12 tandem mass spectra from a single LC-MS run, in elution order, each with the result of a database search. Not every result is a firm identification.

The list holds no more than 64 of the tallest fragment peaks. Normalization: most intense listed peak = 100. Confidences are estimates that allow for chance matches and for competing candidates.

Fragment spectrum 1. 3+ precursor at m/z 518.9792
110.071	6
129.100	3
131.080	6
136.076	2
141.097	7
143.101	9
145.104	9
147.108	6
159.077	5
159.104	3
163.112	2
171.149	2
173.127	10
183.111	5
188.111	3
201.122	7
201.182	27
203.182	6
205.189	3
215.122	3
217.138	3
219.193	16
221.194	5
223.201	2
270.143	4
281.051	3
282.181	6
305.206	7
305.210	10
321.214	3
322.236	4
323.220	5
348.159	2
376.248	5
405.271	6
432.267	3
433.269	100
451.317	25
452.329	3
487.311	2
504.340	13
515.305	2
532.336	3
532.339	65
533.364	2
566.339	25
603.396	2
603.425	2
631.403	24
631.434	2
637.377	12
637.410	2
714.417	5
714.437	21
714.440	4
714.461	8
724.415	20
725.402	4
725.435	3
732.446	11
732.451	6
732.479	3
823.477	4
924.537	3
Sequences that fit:
#1 (itraq8)-QVVTVSADK(itraq8) (confidence 0.99)
Annotated peaks:
110.071	6	?
129.100	3	?
131.080	6	internal-SA-CO
136.076	2	?
141.097	7	?
143.101	9	?
145.104	9	?
147.108	6	?
159.077	5	internal-SA
159.104	3	?
163.112	2	?
171.149	2	?
173.127	10	internal-VT-CO
183.111	5	internal-VT-H2O
188.111	3	?
201.122	7	internal-VT
201.182	27	?
203.182	6	?
205.189	3	?
215.122	3	?
217.138	3	?
219.193	16	?
221.194	5	?
223.201	2	?
270.143	4	?
281.051	3	?
282.181	6	?
305.206	7	?
305.210	10	intact tag
321.214	3	?
322.236	4	?
323.220	5	?
348.159	2	?
376.248	5	?
405.271	6	a1
432.267	3	?
433.269	100	b1
451.317	25	y1
452.329	3	?
487.311	2	?
504.340	13	a2
515.305	2	b2-NH3
532.336	3	?
532.339	65	b2
533.364	2	?
566.339	25	y2
603.396	2	?
603.425	2	?
631.403	24	b3
631.434	2	?
637.377	12	y3
637.410	2	?
714.417	5	?
714.437	21	?
714.440	4	b4-H2O
714.461	8	?
724.415	20	y4
725.402	4	?
725.435	3	?
732.446	11	?
732.451	6	b4
732.479	3	?
823.477	4	y5
924.537	3	y6

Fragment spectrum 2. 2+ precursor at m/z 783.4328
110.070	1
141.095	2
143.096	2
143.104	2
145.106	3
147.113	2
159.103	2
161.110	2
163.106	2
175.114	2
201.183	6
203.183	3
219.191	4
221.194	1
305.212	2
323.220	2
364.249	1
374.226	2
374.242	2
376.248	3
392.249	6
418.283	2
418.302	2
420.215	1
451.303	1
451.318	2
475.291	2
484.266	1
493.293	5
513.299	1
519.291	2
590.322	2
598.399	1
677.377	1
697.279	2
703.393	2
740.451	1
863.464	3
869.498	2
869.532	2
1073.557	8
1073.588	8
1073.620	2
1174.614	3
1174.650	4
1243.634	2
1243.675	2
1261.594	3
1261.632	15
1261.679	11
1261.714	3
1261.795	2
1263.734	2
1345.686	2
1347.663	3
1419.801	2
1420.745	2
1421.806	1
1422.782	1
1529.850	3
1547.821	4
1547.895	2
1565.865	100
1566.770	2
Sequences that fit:
#1 (itraq8)-STPSWLAVSASR (confidence 0.90)
Annotated peaks:
110.070	1	?
141.095	2	?
143.096	2	?
143.104	2	?
145.106	3	?
147.113	2	?
159.103	2	?
161.110	2	?
163.106	2	?
175.114	2	?
201.183	6	?
203.183	3	?
219.191	4	?
221.194	1	?
305.212	2	intact tag
323.220	2	?
364.249	1	a1
374.226	2	?
374.242	2	?
376.248	3	?
392.249	6	b1
418.283	2	?
418.302	2	?
420.215	1	y4
451.303	1	?
451.318	2	?
475.291	2	b2-H2O
484.266	1	?
493.293	5	b2
513.299	1	?
519.291	2	y5
590.322	2	y6
598.399	1	?
677.377	1	b4
697.279	2	?
703.393	2	?
740.451	1	?
863.464	3	b5
869.498	2	?
869.532	2	?
1073.557	8	?
1073.588	8	y10
1073.620	2	?
1174.614	3	y11
1174.650	4	?
1243.634	2	?
1243.675	2	?
1261.594	3	?
1261.632	15	?
1261.679	11	?
1261.714	3	?
1261.795	2	?
1263.734	2	?
1345.686	2	?
1347.663	3	?
1419.801	2	?
1420.745	2	?
1421.806	1	?
1422.782	1	?
1529.850	3	?
1547.821	4	?
1547.895	2	?
1565.865	100	prec
1566.770	2	?

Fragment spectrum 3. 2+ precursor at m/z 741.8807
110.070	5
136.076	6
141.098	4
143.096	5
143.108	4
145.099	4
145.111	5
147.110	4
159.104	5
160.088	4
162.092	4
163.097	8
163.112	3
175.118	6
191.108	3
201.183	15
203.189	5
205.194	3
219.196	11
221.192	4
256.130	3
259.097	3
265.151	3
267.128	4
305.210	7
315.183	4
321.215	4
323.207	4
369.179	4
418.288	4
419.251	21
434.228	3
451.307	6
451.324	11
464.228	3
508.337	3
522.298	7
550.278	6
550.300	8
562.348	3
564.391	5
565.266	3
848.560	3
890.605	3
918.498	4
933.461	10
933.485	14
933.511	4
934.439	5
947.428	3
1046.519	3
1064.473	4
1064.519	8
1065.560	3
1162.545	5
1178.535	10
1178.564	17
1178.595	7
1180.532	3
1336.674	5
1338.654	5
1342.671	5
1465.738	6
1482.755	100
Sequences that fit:
#1 (itraq8)-NMPGTIMAMGR (confidence 0.90)
Annotated peaks:
110.070	5	?
136.076	6	?
141.098	4	?
143.096	5	?
143.108	4	?
145.099	4	?
145.111	5	?
147.110	4	?
159.104	5	?
160.088	4	?
162.092	4	?
163.097	8	?
163.112	3	?
175.118	6	y1
191.108	3	?
201.183	15	?
203.189	5	?
205.194	3	?
219.196	11	?
221.192	4	?
256.130	3	?
259.097	3	?
265.151	3	?
267.128	4	?
305.210	7	intact tag
315.183	4	?
321.215	4	?
323.207	4	?
369.179	4	?
418.288	4	?
419.251	21	b1
434.228	3	?
451.307	6	?
451.324	11	?
464.228	3	?
508.337	3	?
522.298	7	a2
550.278	6	?
550.300	8	b2
562.348	3	?
564.391	5	?
565.266	3	y5
848.560	3	?
890.605	3	?
918.498	4	b6
933.461	10	y9
933.485	14	?
933.511	4	?
934.439	5	?
947.428	3	?
1046.519	3	?
1064.473	4	?
1064.519	8	y10
1065.560	3	?
1162.545	5	?
1178.535	10	?
1178.564	17	?
1178.595	7	?
1180.532	3	?
1336.674	5	?
1338.654	5	?
1342.671	5	?
1465.738	6	?
1482.755	100	prec

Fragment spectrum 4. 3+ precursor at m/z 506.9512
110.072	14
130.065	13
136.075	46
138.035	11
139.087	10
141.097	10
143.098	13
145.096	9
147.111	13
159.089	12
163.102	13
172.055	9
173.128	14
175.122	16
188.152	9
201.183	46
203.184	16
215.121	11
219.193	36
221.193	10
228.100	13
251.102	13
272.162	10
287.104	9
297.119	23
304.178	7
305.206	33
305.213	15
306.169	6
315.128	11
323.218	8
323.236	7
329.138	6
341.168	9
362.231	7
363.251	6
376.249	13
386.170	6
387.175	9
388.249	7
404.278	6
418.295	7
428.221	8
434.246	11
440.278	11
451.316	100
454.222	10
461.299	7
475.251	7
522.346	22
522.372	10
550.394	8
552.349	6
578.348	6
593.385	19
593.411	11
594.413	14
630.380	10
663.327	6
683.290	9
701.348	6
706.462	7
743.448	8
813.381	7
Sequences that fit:
#1 (ac)-ANSIDGNVLAAK(itraq8) (confidence 0.99)
Annotated peaks:
110.072	14	?
130.065	13	?
136.075	46	?
138.035	11	?
139.087	10	?
141.097	10	?
143.098	13	?
145.096	9	?
147.111	13	?
159.089	12	?
163.102	13	?
172.055	9	?
173.128	14	?
175.122	16	?
188.152	9	?
201.183	46	?
203.184	16	?
215.121	11	?
219.193	36	?
221.193	10	?
228.100	13	b2
251.102	13	?
272.162	10	?
287.104	9	?
297.119	23	b3-H2O
304.178	7	?
305.206	33	?
305.213	15	intact tag
306.169	6	?
315.128	11	b3
323.218	8	?
323.236	7	?
329.138	6	?
341.168	9	?
362.231	7	?
363.251	6	?
376.249	13	?
386.170	6	?
387.175	9	?
388.249	7	?
404.278	6	?
418.295	7	?
428.221	8	b4
434.246	11	?
440.278	11	?
451.316	100	y1
454.222	10	?
461.299	7	?
475.251	7	?
522.346	22	y2
522.372	10	?
550.394	8	?
552.349	6	?
578.348	6	?
593.385	19	y3
593.411	11	?
594.413	14	?
630.380	10	?
663.327	6	?
683.290	9	?
701.348	6	?
706.462	7	?
743.448	8	?
813.381	7	b8

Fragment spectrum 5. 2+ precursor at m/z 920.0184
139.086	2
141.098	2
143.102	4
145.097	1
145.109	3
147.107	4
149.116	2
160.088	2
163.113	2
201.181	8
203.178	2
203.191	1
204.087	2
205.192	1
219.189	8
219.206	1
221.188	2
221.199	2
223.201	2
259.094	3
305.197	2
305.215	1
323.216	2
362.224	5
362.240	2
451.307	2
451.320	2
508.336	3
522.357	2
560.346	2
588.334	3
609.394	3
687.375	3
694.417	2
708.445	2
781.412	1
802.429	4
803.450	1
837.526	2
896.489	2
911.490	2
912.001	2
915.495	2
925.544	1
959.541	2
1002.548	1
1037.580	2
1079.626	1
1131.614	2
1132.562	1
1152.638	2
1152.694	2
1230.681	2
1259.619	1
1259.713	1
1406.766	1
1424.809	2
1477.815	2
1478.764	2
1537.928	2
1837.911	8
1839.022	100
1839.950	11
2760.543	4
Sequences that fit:
#1 (itraq8)-GPEVDLSEVTGK(itraq8) (confidence 0.90)
Annotated peaks:
139.086	2	?
141.098	2	?
143.102	4	?
145.097	1	?
145.109	3	?
147.107	4	?
149.116	2	?
160.088	2	?
163.113	2	?
201.181	8	?
203.178	2	?
203.191	1	?
204.087	2	?
205.192	1	?
219.189	8	?
219.206	1	?
221.188	2	?
221.199	2	?
223.201	2	?
259.094	3	?
305.197	2	?
305.215	1	intact tag
323.216	2	?
362.224	5	?
362.240	2	b1
451.307	2	?
451.320	2	y1
508.336	3	y2
522.357	2	?
560.346	2	a3
588.334	3	b3
609.394	3	y3
687.375	3	?
694.417	2	?
708.445	2	y4
781.412	1	?
802.429	4	b5
803.450	1	?
837.526	2	?
896.489	2	?
911.490	2	prec-NH3 2+
912.001	2	?
915.495	2	b6
925.544	1	?
959.541	2	?
1002.548	1	b7
1037.580	2	?
1079.626	1	?
1131.614	2	?
1132.562	1	?
1152.638	2	y8
1152.694	2	?
1230.681	2	?
1259.619	1	?
1259.713	1	?
1406.766	1	?
1424.809	2	?
1477.815	2	y11
1478.764	2	?
1537.928	2	?
1837.911	8	?
1839.022	100	?
1839.950	11	?
2760.543	4	?

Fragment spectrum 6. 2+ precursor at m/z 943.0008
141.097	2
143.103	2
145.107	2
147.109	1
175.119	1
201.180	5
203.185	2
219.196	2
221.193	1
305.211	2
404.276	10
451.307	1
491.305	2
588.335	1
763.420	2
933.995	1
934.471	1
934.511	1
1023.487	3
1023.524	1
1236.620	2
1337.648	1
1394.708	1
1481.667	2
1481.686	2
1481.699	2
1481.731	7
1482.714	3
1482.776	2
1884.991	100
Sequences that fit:
#1 (itraq8)-VSGTNVGGGTYWGLGR (confidence 0.99)
Annotated peaks:
141.097	2	?
143.103	2	?
145.107	2	?
147.109	1	?
175.119	1	y1
201.180	5	?
203.185	2	?
219.196	2	?
221.193	1	?
305.211	2	intact tag
404.276	10	b1
451.307	1	?
491.305	2	b2
588.335	1	y5
763.420	2	b5
933.995	1	prec-H2O 2+
934.471	1	prec-NH3 2+
934.511	1	?
1023.487	3	y10
1023.524	1	?
1236.620	2	y12
1337.648	1	y13
1394.708	1	y14
1481.667	2	?
1481.686	2	?
1481.699	2	y15
1481.731	7	?
1482.714	3	y15 13C
1482.776	2	?
1884.991	100	?

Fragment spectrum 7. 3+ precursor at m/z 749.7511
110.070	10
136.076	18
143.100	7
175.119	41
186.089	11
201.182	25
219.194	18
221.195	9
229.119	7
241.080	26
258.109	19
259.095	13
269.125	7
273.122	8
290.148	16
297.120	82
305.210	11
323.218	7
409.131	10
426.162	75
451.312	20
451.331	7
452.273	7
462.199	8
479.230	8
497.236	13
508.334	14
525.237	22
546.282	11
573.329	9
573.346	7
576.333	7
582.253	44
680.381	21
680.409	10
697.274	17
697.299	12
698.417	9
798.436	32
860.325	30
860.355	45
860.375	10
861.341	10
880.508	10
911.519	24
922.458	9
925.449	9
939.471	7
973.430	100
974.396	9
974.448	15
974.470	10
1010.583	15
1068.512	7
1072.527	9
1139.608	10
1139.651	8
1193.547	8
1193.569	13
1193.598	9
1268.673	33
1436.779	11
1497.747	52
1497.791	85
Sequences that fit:
#1 (itraq8)-LGHADLVEEVSLGDGK(itraq8) (confidence 0.99)
Annotated peaks:
110.070	10	Imm-H
136.076	18	?
143.100	7	?
175.119	41	?
186.089	11	?
201.182	25	?
219.194	18	?
221.195	9	?
229.119	7	?
241.080	26	?
258.109	19	?
259.095	13	?
269.125	7	?
273.122	8	?
290.148	16	?
297.120	82	?
305.210	11	intact tag
323.218	7	?
409.131	10	?
426.162	75	?
451.312	20	y1
451.331	7	?
452.273	7	?
462.199	8	?
479.230	8	?
497.236	13	?
508.334	14	y2
525.237	22	?
546.282	11	?
573.329	9	?
573.346	7	?
576.333	7	?
582.253	44	?
680.381	21	y4
680.409	10	?
697.274	17	?
697.299	12	?
698.417	9	?
798.436	32	b5
860.325	30	?
860.355	45	?
860.375	10	?
861.341	10	?
880.508	10	y6
911.519	24	b6
922.458	9	?
925.449	9	?
939.471	7	?
973.430	100	?
974.396	9	?
974.448	15	?
974.470	10	?
1010.583	15	b7
1068.512	7	?
1072.527	9	?
1139.608	10	?
1139.651	8	b8
1193.547	8	?
1193.569	13	?
1193.598	9	?
1268.673	33	b9
1436.779	11	b11-H2O
1497.747	52	?
1497.791	85	?

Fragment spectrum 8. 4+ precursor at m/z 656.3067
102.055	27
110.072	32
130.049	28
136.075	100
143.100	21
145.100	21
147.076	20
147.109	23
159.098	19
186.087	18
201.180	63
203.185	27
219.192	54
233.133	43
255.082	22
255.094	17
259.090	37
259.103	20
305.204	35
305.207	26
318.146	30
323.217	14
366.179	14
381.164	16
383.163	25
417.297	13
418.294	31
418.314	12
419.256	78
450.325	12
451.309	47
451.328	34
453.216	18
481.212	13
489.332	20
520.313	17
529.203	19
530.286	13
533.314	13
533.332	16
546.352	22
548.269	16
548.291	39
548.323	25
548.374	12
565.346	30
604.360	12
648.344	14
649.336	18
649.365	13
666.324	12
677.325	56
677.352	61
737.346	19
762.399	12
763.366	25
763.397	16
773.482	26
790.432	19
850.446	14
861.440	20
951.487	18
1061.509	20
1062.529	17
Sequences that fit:
#1 (itraq8)-NEELAANYLLDHMHEFDEQ (confidence 0.90)
Annotated peaks:
102.055	27	Imm-E
110.072	32	Imm-H
130.049	28	y1-NH3
136.075	100	Imm-Y
143.100	21	?
145.100	21	?
147.076	20	y1
147.109	23	?
159.098	19	?
186.087	18	?
201.180	63	?
203.185	27	?
219.192	54	?
233.133	43	?
255.082	22	?
255.094	17	?
259.090	37	y2-NH3
259.103	20	?
305.204	35	?
305.207	26	?
318.146	30	?
323.217	14	?
366.179	14	internal-LDH
381.164	16	?
383.163	25	?
417.297	13	?
418.294	31	?
418.314	12	?
419.256	78	b1
450.325	12	?
451.309	47	?
451.328	34	?
453.216	18	?
481.212	13	?
489.332	20	?
520.313	17	a2
529.203	19	internal-HEFD
530.286	13	b2-H2O
533.314	13	?
533.332	16	?
546.352	22	?
548.269	16	?
548.291	39	b2
548.323	25	?
548.374	12	?
565.346	30	?
604.360	12	?
648.344	14	?
649.336	18	a3
649.365	13	?
666.324	12	?
677.325	56	?
677.352	61	b3
737.346	19	?
762.399	12	?
763.366	25	?
763.397	16	?
773.482	26	?
790.432	19	b4
850.446	14	?
861.440	20	?
951.487	18	?
1061.509	20	?
1062.529	17	?

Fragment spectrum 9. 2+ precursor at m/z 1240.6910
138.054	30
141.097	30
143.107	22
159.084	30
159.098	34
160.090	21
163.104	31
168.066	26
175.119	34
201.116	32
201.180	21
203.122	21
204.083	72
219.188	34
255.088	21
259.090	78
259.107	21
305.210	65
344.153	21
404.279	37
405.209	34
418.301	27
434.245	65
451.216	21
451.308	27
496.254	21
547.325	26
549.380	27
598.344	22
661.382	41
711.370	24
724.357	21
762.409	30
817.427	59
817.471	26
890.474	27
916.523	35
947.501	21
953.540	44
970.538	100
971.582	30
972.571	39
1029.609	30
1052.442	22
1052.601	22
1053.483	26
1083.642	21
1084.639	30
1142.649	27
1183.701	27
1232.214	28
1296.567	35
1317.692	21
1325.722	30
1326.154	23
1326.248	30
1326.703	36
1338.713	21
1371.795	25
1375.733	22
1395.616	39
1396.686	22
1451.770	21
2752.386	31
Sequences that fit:
#1 (itraq8)-ELNTQGYEVILVTSGAVGLGR (confidence 0.90)
Annotated peaks:
138.054	30	?
141.097	30	?
143.107	22	?
159.084	30	?
159.098	34	?
160.090	21	?
163.104	31	?
168.066	26	?
175.119	34	y1
201.116	32	?
201.180	21	?
203.122	21	?
204.083	72	?
219.188	34	?
255.088	21	?
259.090	78	?
259.107	21	?
305.210	65	?
344.153	21	?
404.279	37	?
405.209	34	?
418.301	27	?
434.245	65	?
451.216	21	?
451.308	27	?
496.254	21	?
547.325	26	?
549.380	27	?
598.344	22	?
661.382	41	b3
711.370	24	?
724.357	21	?
762.409	30	?
817.427	59	?
817.471	26	?
890.474	27	?
916.523	35	y10
947.501	21	b6
953.540	44	?
970.538	100	?
971.582	30	?
972.571	39	?
1029.609	30	y11
1052.442	22	?
1052.601	22	?
1053.483	26	?
1083.642	21	?
1084.639	30	?
1142.649	27	?
1183.701	27	?
1232.214	28	?
1296.567	35	?
1317.692	21	?
1325.722	30	?
1326.154	23	?
1326.248	30	?
1326.703	36	?
1338.713	21	?
1371.795	25	?
1375.733	22	?
1395.616	39	?
1396.686	22	?
1451.770	21	b10
2752.386	31	?

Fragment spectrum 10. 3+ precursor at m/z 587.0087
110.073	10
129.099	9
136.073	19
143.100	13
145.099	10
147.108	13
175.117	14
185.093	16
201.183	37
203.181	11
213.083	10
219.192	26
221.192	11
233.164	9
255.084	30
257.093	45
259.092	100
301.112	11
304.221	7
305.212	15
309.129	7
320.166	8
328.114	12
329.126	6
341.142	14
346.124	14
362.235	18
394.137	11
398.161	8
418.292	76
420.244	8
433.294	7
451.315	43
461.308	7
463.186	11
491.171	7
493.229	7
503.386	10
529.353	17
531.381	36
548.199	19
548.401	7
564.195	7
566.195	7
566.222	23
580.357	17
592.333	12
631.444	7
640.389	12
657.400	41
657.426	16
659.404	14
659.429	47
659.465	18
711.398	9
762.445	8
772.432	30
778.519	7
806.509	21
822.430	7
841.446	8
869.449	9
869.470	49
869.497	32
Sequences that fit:
#1 (itraq8)-LLQFLEMEK(itraq8) (confidence 0.90)
Annotated peaks:
110.073	10	?
129.099	9	?
136.073	19	?
143.100	13	?
145.099	10	?
147.108	13	?
175.117	14	?
185.093	16	?
201.183	37	?
203.181	11	?
213.083	10	?
219.192	26	?
221.192	11	?
233.164	9	?
255.084	30	?
257.093	45	?
259.092	100	?
301.112	11	?
304.221	7	?
305.212	15	intact tag
309.129	7	?
320.166	8	?
328.114	12	?
329.126	6	?
341.142	14	?
346.124	14	?
362.235	18	?
394.137	11	?
398.161	8	?
418.292	76	b1
420.244	8	?
433.294	7	?
451.315	43	y1
461.308	7	?
463.186	11	?
491.171	7	?
493.229	7	?
503.386	10	a2
529.353	17	?
531.381	36	b2
548.199	19	?
548.401	7	?
564.195	7	?
566.195	7	?
566.222	23	?
580.357	17	y2
592.333	12	?
631.444	7	a3
640.389	12	?
657.400	41	?
657.426	16	?
659.404	14	?
659.429	47	b3
659.465	18	?
711.398	9	y3
762.445	8	?
772.432	30	?
778.519	7	?
806.509	21	b4
822.430	7	y4-H2O
841.446	8	?
869.449	9	?
869.470	49	?
869.497	32	?

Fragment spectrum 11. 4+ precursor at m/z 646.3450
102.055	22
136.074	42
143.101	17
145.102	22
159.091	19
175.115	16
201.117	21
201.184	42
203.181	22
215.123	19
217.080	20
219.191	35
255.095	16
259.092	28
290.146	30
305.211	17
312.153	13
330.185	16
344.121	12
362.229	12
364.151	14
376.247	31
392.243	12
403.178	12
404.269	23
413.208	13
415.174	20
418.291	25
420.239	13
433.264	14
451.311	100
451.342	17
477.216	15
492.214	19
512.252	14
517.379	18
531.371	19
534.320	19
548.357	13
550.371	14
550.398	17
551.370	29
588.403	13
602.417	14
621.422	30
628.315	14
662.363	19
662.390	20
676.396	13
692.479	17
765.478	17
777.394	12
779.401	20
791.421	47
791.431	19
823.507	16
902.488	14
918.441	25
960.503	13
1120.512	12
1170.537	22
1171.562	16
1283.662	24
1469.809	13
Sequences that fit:
#1 (itraq8)-ATGQEYSELLSEFMAAVK(itraq8) (confidence 0.99)
Annotated peaks:
102.055	22	Imm-E
136.074	42	Imm-Y
143.101	17	?
145.102	22	?
159.091	19	?
175.115	16	?
201.117	21	?
201.184	42	?
203.181	22	?
215.123	19	?
217.080	20	?
219.191	35	?
255.095	16	?
259.092	28	?
290.146	30	?
305.211	17	intact tag
312.153	13	?
330.185	16	?
344.121	12	?
362.229	12	?
364.151	14	internal-SEF
376.247	31	b1
392.243	12	?
403.178	12	?
404.269	23	?
413.208	13	?
415.174	20	?
418.291	25	?
420.239	13	?
433.264	14	?
451.311	100	y1
451.342	17	?
477.216	15	?
492.214	19	?
512.252	14	?
517.379	18	?
531.371	19	?
534.320	19	b3
548.357	13	?
550.371	14	?
550.398	17	y2
551.370	29	?
588.403	13	?
602.417	14	?
621.422	30	y3
628.315	14	?
662.363	19	?
662.390	20	b4
676.396	13	?
692.479	17	?
765.478	17	?
777.394	12	?
779.401	20	?
791.421	47	b5
791.431	19	?
823.507	16	y5
902.488	14	?
918.441	25	?
960.503	13	?
1120.512	12	?
1170.537	22	b8
1171.562	16	?
1283.662	24	b9
1469.809	13	?

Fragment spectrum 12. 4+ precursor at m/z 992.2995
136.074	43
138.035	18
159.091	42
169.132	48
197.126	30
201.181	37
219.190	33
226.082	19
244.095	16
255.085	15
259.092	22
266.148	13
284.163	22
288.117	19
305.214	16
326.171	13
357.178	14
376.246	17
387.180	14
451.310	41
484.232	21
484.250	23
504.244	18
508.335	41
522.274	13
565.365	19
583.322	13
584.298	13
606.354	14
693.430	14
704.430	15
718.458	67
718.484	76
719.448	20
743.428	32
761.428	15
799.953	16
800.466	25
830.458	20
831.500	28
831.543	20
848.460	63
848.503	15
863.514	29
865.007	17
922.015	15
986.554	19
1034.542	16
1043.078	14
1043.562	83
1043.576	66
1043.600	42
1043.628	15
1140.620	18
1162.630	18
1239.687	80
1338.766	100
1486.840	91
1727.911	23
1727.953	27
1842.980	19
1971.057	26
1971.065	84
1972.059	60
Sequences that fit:
#1 (itraq8)-TANLGSWQVISPVETVGYVEVVDELLAVQNK(itraq8) (confidence 0.60)
Annotated peaks:
136.074	43	Imm-Y
138.035	18	?
159.091	42	Imm-W
169.132	48	?
197.126	30	?
201.181	37	?
219.190	33	?
226.082	19	?
244.095	16	?
255.085	15	?
259.092	22	?
266.148	13	?
284.163	22	?
288.117	19	?
305.214	16	intact tag
326.171	13	?
357.178	14	?
376.246	17	?
387.180	14	?
451.310	41	y1
484.232	21	?
484.250	23	?
504.244	18	?
508.335	41	?
522.274	13	?
565.365	19	y2
583.322	13	?
584.298	13	?
606.354	14	?
693.430	14	y3
704.430	15	b4
718.458	67	?
718.484	76	?
719.448	20	?
743.428	32	b5-H2O
761.428	15	?
799.953	16	?
800.466	25	?
830.458	20	b6-H2O
831.500	28	?
831.543	20	?
848.460	63	?
848.503	15	?
863.514	29	y5
865.007	17	?
922.015	15	?
986.554	19	?
1034.542	16	b7
1043.078	14	?
1043.562	83	?
1043.576	66	?
1043.600	42	?
1043.628	15	?
1140.620	18	?
1162.630	18	b8
1239.687	80	?
1338.766	100	?
1486.840	91	?
1727.911	23	?
1727.953	27	?
1842.980	19	?
1971.057	26	?
1971.065	84	?
1972.059	60	?

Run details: The biological source of the sample is Arachis hypogaea. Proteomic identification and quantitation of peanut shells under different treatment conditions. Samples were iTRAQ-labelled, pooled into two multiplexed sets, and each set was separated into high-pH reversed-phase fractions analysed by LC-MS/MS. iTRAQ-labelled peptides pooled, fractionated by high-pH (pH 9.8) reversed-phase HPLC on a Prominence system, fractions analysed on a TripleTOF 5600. Sample details: run type: fraction series; material: shell; extract: high-pH reversed-phase peptide fraction; itraq channels: mixed treatment conditions. Digestion: trypsin. Measured on TripleTOF 5600.